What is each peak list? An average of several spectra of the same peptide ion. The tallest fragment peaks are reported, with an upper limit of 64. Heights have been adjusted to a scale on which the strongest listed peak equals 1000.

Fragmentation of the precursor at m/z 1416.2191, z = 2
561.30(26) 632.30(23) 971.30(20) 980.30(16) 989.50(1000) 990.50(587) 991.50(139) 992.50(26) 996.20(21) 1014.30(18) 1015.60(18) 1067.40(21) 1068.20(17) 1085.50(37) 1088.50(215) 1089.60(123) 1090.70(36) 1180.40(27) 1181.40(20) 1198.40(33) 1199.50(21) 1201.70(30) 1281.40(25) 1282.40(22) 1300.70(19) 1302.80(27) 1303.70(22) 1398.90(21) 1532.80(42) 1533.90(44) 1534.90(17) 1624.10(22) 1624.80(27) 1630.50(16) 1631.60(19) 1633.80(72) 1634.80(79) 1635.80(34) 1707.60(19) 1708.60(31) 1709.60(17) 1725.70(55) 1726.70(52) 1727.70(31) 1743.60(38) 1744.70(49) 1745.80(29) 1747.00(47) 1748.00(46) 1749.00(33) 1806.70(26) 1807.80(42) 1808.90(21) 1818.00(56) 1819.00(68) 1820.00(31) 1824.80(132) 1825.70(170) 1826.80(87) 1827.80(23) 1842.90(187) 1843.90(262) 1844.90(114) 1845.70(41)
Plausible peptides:
1) EEQQVAESIALTDDTLVPFLAGETVR	probable
Mods: none | Calculated monoisotopic mass: 2830.4236 Da | Share of listed intensity explained: 67% | Bonds covered: 10 of 25 | From protein: Dihydroorotase (pyrC, P05020) | Protein positions: 318-343 | Species: Escherichia coli | Stretches of unproven order: E1-I9, P18-L20, G22-R26
Matched peaks:
561.30(26)[y5] 632.30(23)[y6] 971.30(20)[?] 980.30(16)[?] 989.50(1000)[y9] 990.50(587)[y9 isotope] 991.50(139)[?] 992.50(26)[?] 996.20(21)[?] 1014.30(18)[?] 1015.60(18)[?] 1067.40(21)[b10-H2O] 1068.20(17)[?] 1085.50(37)[b10] 1088.50(215)[y10] 1089.60(123)[y10 isotope] 1090.70(36)[?] 1180.40(27)[?] 1181.40(20)[?] 1198.40(33)[?] 1199.50(21)[?] 1201.70(30)[y11] 1281.40(25)[?] 1282.40(22)[?] 1300.70(19)[?] 1302.80(27)[y12] 1303.70(22)[y12 isotope] 1398.90(21)[?] 1532.80(42)[y14] 1533.90(44)[y14 isotope] 1534.90(17)[?] 1624.10(22)[?] 1624.80(27)[?] 1630.50(16)[?] 1631.60(19)[?] 1633.80(72)[y15] 1634.80(79)[y15 isotope] 1635.80(34)[?] 1707.60(19)[?] 1708.60(31)[?] 1709.60(17)[?] 1725.70(55)[?] 1726.70(52)[?] 1727.70(31)[?] 1743.60(38)[?] 1744.70(49)[?] 1745.80(29)[?] 1747.00(47)[y16] 1748.00(46)[y16 isotope] 1749.00(33)[?] 1806.70(26)[?] 1807.80(42)[?] 1808.90(21)[?] 1818.00(56)[y17] 1819.00(68)[y17 isotope] 1820.00(31)[?] 1824.80(132)[b17-H2O] 1825.70(170)[?] 1826.80(87)[?] 1827.80(23)[?] 1842.90(187)[b17] 1843.90(262)[b17 isotope] 1844.90(114)[?] 1845.70(41)[?]

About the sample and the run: Sampled organism(s): Escherichia coli. Fragmentation = CID. Fragment masses are of low resolution, good to about 0.5 m/z.